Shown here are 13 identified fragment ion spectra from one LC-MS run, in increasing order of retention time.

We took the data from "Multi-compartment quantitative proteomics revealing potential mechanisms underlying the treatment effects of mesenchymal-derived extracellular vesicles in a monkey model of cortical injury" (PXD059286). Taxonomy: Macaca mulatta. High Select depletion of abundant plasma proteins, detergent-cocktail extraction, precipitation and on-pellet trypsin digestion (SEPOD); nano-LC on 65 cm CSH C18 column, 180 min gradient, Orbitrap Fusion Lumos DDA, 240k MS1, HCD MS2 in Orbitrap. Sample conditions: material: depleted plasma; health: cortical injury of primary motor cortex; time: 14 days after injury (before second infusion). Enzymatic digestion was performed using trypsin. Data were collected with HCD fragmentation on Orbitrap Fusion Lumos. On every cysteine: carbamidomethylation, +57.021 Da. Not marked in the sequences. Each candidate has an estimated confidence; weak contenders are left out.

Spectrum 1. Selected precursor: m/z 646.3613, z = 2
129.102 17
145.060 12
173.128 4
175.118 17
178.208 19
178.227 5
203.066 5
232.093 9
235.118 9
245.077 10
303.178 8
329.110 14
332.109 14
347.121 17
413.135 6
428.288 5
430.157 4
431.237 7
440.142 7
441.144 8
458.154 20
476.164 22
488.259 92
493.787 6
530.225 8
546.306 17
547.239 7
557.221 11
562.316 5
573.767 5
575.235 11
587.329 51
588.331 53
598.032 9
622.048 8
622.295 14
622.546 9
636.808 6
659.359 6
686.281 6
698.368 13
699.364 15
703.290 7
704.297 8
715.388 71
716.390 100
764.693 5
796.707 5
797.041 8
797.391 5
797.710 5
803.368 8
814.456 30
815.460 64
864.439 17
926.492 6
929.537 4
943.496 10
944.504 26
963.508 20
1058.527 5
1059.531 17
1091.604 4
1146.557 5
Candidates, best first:
- SLKVNCKVTSR, 90%
Peak labels: 173.128 a2 | 175.118 y1 | 428.288 b4 | 546.306 y9 2+ | 864.439 y7 | 963.508 y8 | 1091.604 y9
Probably mixed in: SGSDEVQVGQQR, 2+, precursor 645.31. Ions: 145.060 b2 | 232.093 b3 | 303.178 y2 | 347.121 b4 | 431.237 y3 | 476.164 b5 | 488.259 y4 | 575.235 b6 | 587.329 y5 | 703.290 b7 | 715.388 y6 | 814.456 y7 | 943.496 y8 | 1058.527 y9

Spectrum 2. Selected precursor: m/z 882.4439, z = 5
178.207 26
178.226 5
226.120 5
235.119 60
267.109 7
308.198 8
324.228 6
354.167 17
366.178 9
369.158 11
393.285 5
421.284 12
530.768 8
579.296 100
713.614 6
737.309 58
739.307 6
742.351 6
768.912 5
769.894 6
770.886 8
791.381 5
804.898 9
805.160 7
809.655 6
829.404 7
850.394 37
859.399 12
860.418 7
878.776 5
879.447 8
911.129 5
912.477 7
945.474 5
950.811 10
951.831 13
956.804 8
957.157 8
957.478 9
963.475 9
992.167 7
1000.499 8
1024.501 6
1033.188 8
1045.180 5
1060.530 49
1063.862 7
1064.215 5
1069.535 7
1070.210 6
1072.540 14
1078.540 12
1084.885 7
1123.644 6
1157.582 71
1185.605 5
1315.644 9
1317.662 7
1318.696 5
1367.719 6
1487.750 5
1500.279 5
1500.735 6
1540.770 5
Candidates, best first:
- HPHEPHEHGRPPPPDKRDHLHGPPLPQGTPPLLPMSCSR, 90%
Peak labels: 226.120 int. PQ | 235.119 b2 | 267.109 int. HE | 308.198 int. PPL | 324.228 int. PLL | 354.167 b3-H2O | 366.178 int. DHL | 369.158 y6 2+ | 421.284 int. PPLL | 530.768 y9 2+ | 579.296 y10 2+ | 737.309 y6 | 770.886 y14 2+ | 850.394 y7 | 859.399 b15 2+ | 945.474 y8-H2O | 963.475 y8 | 1060.530 y9 | 1157.582 y10 | 1315.644 y12 | 1540.770 y14

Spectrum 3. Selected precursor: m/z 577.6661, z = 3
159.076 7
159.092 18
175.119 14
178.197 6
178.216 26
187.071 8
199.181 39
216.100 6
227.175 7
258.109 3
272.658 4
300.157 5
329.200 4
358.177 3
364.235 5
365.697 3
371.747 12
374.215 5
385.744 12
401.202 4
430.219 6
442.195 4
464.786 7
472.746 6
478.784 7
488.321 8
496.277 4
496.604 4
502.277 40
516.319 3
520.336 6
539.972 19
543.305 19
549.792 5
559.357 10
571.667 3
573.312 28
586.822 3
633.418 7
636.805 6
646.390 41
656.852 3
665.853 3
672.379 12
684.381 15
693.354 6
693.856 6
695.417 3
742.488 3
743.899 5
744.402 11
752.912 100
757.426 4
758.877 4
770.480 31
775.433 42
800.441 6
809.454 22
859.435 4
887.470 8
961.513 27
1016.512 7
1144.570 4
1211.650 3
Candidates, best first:
- IIHRIHWESASLLR, 99%
Peak labels: 159.076 int. SA | 159.092 imm. W | 175.119 y1 | 199.181 a2 | 227.175 b2 | 364.235 b3 | 385.744 b6 2+ | 472.746 y8-NH3 2+ | 478.784 b7 2+ | 488.321 y4 | 520.336 b4 | 539.972 y13 3+ | 543.305 b8 2+ | 549.792 y9 2+ | 559.357 y5 | 571.667 precursor-H2O 3+ | 586.822 b9 2+ | 633.418 b5 | 646.390 y6 | 656.852 b11-H2O 2+ | 665.853 b11 2+ | 684.381 y11 2+ | 742.488 a6 | 744.402 y12-NH3 2+ | 752.912 y12 2+ | 757.426 y7-H2O | 770.480 b6 | 775.433 y7 | 800.441 y13-H2O 2+ | 809.454 y13 2+ | 961.513 y8 | 1211.650 y10
Probably mixed in: DALTSVQESQVAQQAR, 3+, precursor 577.63. Ions: 187.071 b2 | 300.157 b3 | 374.215 y3 | 401.202 b4 | 502.277 y4 | 573.312 y5 | 672.379 y6 | 887.470 y8 | 1016.512 y9 | 1144.570 y10

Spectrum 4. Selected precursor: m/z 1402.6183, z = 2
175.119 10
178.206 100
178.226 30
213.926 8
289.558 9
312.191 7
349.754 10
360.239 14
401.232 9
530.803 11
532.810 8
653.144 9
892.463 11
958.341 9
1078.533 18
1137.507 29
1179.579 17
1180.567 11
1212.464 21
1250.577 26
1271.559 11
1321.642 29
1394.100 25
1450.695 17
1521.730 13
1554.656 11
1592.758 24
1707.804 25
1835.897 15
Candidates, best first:
- TWQDCDYKDAAEAATGECTATVGKR, 99%
Peak labels: 175.119 y1 | 360.239 y3 | 892.463 y8 | 1078.533 y10 | 1137.507 y21 2+ | 1179.579 y11 | 1212.464 b9 | 1321.642 y13 | 1394.100 precursor-NH3 2+ | 1450.695 y14 | 1521.730 y15 | 1592.758 y16 | 1707.804 y17 | 1835.897 y18

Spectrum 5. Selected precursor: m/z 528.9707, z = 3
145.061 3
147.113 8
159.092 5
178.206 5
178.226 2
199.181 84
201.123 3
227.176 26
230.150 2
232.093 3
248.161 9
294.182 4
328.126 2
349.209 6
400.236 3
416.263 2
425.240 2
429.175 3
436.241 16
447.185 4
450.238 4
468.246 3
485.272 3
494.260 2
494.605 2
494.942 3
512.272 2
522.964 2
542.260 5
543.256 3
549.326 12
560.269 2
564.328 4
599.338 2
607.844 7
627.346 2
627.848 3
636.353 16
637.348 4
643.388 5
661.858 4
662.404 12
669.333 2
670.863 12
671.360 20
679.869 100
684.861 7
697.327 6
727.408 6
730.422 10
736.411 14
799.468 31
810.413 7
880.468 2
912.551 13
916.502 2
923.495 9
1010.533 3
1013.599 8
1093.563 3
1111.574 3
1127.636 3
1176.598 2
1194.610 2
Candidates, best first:
- LLGSSNLPALASQSVK, 90%
Peak labels: 145.061 int. GS | 147.113 y1 | 199.181 a2 | 227.176 b2 | 232.093 int. GSS | 522.964 precursor-H2O 3+ | 564.328 y11 2+ | 607.844 y12 2+ | 670.863 y14-H2O 2+ | 671.360 y14-NH3 2+ | 679.869 y14 2+ | 727.408 y15-H2O 2+ | 736.411 y15 2+ | 1013.599 y10 | 1127.636 y11

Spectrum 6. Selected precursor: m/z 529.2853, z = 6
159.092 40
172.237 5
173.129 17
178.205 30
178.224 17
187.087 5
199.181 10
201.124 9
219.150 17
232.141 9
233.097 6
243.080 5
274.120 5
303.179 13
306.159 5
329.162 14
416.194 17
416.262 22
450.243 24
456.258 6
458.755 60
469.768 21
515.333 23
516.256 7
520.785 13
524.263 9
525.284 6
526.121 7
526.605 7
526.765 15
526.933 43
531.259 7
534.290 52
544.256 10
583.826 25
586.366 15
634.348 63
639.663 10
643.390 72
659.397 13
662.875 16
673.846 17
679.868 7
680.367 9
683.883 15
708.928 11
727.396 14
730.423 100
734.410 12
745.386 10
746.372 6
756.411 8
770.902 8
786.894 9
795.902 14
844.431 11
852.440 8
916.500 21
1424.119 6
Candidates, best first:
- VFALDQKMRPSTDTITVTVENSHGLRVR, 90%
Peak labels: 219.150 a2 | 456.258 y12 3+ | 469.768 y8 2+ | 525.284 y9-H2O 2+ | 534.290 y9 2+ | 583.826 y10 2+ | 634.348 y11 2+ | 683.883 y12 2+ | 734.410 y13 2+ | 745.386 b13 2+ | 786.894 b14-H2O 2+ | 795.902 b14 2+ | 852.440 b15 2+
Probably mixed in: AAWSGAVLAGR, 2+, precursor 529.79. Ions: 232.141 y2 | 303.179 y3 | 329.162 b3 | 416.194 b4 | 416.262 y4 | 515.333 y5 | 544.256 b6 | 586.366 y6 | 643.390 y7 | 730.423 y8 | 756.411 b8 | 916.500 y9

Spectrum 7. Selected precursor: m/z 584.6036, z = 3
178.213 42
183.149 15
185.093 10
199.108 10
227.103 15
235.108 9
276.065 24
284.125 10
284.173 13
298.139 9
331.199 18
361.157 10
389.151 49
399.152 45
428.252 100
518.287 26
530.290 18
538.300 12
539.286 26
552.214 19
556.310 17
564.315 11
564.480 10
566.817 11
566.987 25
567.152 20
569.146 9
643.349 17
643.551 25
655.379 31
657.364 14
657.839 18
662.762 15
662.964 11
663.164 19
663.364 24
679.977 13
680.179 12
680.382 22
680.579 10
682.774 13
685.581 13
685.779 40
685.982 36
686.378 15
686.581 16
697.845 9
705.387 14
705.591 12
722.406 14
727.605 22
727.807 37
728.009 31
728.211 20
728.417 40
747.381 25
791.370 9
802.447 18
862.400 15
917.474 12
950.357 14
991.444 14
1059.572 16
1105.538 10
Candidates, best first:
- CDIYPGEDFVQPPSK, 99%
Peak labels: 276.065 b2 | 284.125 int. PGE | 331.199 y3 | 361.157 a3 | 389.151 b3 | 399.152 int. PGED | 428.252 y4 | 538.300 y5-H2O | 539.286 y5-NH3 | 552.214 b4 | 556.310 y5 | 655.379 y6 | 802.447 y7 | 917.474 y8 | 950.357 b8

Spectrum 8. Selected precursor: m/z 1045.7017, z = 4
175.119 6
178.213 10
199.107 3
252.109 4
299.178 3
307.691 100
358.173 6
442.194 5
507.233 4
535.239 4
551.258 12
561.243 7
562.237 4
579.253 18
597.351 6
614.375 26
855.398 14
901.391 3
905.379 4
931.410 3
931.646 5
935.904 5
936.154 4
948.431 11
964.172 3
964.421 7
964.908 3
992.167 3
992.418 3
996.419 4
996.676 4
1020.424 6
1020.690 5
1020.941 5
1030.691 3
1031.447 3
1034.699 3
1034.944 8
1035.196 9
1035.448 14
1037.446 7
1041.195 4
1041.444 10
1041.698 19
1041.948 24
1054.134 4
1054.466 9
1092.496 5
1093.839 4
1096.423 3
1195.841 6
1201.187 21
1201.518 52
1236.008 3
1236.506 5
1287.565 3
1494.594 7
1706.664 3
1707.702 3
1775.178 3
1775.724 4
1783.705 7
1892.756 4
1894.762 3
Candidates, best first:
- TPENHPNDDLTMNYCRNPDADTGPWCFTMDPSVRR, 90%
Peak labels: 175.119 y1 | 199.107 b2 | 252.109 int. NH | 299.178 y5-NH3 2+ | 307.691 y5 2+ | 442.194 b4 | 551.258 a5 | 561.243 b5-H2O | 579.253 b5 | 597.351 y5-NH3 | 614.375 y5 | 855.398 y14 2+ | 905.379 b8 | 948.431 y16 2+ | 1041.195 precursor-H2O 4+ | 1041.444 precursor-NH3 4+ | 1041.698 precursor-NH3 4+ 13C | 1041.948 precursor-NH3 4+ 13C2 | 1054.134 y26 3+ | 1054.466 y18 2+ | 1201.187 y30 3+ | 1201.518 y30 3+ 13C | 1236.008 b21 2+ | 1236.506 b21 2+ 13C | 1783.705 b30 2+

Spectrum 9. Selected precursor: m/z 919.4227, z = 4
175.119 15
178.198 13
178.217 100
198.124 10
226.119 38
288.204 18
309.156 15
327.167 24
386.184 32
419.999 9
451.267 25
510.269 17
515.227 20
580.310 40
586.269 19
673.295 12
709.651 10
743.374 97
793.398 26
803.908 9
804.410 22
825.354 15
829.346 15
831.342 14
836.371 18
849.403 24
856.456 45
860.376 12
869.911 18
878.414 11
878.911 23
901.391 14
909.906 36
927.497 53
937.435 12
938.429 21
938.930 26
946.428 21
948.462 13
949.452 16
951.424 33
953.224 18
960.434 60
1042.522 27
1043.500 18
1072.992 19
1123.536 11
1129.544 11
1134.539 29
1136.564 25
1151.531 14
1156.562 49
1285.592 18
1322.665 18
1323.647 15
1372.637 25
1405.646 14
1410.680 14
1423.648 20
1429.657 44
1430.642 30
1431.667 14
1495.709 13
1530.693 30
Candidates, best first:
- TFHEASEDCISRGGTLGTPQTGSENDALYEYLR, 99%
Peak labels: 175.119 y1 | 198.124 int. PQ-CO | 226.119 int. PQ | 288.204 y2 | 309.156 int. TPQ-H2O | 327.167 int. TPQ | 386.184 b3 | 451.267 y3 | 515.227 b4 | 580.310 y4 | 586.269 b5 | 673.295 b6 | 743.374 y5 | 856.456 y6 | 869.911 y15-NH3 2+ | 878.414 y15 2+ | 878.911 y15 2+ 13C | 901.391 b17-NH3 2+ | 909.906 b17 2+ | 927.497 y7 | 951.424 b18-H2O 2+ | 960.434 b18 2+ | 1042.522 y8 | 1072.992 b20 2+ | 1156.562 y9 | 1285.592 y10 | 1372.637 y11 | 1429.657 y12 | 1530.693 y13

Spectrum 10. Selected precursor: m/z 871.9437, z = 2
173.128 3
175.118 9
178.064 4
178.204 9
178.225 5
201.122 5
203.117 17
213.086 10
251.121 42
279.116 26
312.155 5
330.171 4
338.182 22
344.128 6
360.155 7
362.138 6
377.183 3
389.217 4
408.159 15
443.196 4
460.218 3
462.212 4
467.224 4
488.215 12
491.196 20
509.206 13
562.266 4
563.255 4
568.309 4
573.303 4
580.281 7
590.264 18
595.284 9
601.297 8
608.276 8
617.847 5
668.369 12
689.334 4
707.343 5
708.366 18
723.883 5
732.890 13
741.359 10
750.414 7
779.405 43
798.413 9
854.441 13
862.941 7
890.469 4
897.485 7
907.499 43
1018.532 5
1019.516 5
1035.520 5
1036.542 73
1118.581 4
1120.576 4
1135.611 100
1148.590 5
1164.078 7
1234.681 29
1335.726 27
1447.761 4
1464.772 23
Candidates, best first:
- FMETVVEKALQEYR, 99%
Peak labels: 173.128 int. TV-CO | 175.118 y1 | 201.122 int. TV | 251.121 a2 | 279.116 b2 | 338.182 y2 | 344.128 int. MET-H2O | 362.138 int. MET | 408.159 b3 | 467.224 y3 | 491.196 b4-H2O | 509.206 b4 | 568.309 y9 2+ | 580.281 a5 | 590.264 b5-H2O | 595.284 y4 | 608.276 b5 | 617.847 y10 2+ | 668.369 y11 2+ | 689.334 b6-H2O | 707.343 b6 | 708.366 y5 | 723.883 y12-H2O 2+ | 732.890 y12 2+ | 779.405 y6 | 798.413 y13 2+ | 862.941 precursor-H2O 2+ | 890.469 y7-NH3 | 907.499 y7 | 1018.532 y8-H2O | 1019.516 y8-NH3 | 1035.520 b9 | 1036.542 y8 | 1118.581 y9-NH3 | 1135.611 y9 | 1234.681 y10 | 1335.726 y11 | 1464.772 y12

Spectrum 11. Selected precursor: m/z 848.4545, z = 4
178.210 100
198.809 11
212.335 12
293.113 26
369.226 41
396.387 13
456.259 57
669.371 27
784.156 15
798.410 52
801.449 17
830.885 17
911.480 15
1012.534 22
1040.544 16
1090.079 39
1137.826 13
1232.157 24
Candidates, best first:
- YEVSVYALKDTLTSRPAQGVVTTLENVSPPR, 90%
Peak labels: 293.113 b2 | 369.226 y3 | 456.259 y4 | 669.371 y6 | 798.410 y7 | 1040.544 b19 2+ | 1090.079 b20 2+ | 1232.157 b23-NH3 2+

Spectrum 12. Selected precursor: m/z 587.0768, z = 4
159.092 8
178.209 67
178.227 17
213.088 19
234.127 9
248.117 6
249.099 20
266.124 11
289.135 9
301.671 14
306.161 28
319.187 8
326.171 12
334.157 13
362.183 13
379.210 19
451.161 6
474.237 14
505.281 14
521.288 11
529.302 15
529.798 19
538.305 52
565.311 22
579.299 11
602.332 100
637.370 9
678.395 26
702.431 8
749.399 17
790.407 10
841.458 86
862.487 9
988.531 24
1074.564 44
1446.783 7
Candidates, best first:
- QHLPLIKMNPVPDLFPPNFK, 90%
Peak labels: 213.088 int. PD | 248.117 b2-H2O | 249.099 b2-NH3 | 266.124 b2 | 301.671 y5 2+ | 326.171 int. PDL | 362.183 b3-NH3 | 379.210 b3 | 505.281 y4 | 529.302 b9-H2O 2+ | 529.798 b9-NH3 2+ | 538.305 b9 2+ | 602.332 y5 | 702.431 b6 | 749.399 y6 | 862.487 y7 | 1074.564 y9

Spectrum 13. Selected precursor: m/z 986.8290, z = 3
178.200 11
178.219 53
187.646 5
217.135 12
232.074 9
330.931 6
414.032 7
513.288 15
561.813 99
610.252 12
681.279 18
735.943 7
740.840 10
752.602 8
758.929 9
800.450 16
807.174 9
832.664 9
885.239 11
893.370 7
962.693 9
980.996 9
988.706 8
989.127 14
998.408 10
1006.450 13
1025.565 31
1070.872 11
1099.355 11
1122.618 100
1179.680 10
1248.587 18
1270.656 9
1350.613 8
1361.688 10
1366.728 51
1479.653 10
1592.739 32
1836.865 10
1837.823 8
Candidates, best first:
- ACPSHQPDISSGLELPFPPGAPTLDNIK, 90%
Peak labels: 232.074 b2 | 513.288 y10 2+ | 561.813 y11 2+ | 681.279 b6 | 800.450 y7 | 893.370 b8 | 1006.450 b9 | 1025.565 y10 | 1122.618 y11 | 1350.613 b13 | 1366.728 y13 | 1479.653 b14 | 1592.739 b15 | 1836.865 b17